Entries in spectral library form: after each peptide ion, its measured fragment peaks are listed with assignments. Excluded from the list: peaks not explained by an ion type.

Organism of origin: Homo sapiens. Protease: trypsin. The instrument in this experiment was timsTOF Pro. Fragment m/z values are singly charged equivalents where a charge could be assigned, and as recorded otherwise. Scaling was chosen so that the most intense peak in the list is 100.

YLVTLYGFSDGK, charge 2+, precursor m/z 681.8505
773.347; 100.0% "y7" | 987.481; 89.4% "y9" | 1086.548; 72.8% "y10" | 610.283; 47.1% "y6" | 886.434; 41.9% "y8" | 277.153; 29.5% "b2"
249.158; 13.5% "a2" | 406.193; 13.2% "y4" | 553.259; 11.8% "y5" | 477.271; 11.7% "b4" | 459.261; 11.1% "b4-H2O" | 376.222; 9.4% "b3"
590.352; 5.1% "b5" | 1068.543; 4.9% "y10-H2O" | 1199.641; 4.9% "y11" | 562.361; 4.4% "a5" | 969.471; 4.3% "y9-H2O" | 572.344; 3.9% "b5-H2O"
1069.510; 3.8% "y10-NH3" | 388.181; 3.1% "y4-H2O" | 449.273; 2.7% "a4" | 314.207; 2.1% "int. LVT"
Probability: 99%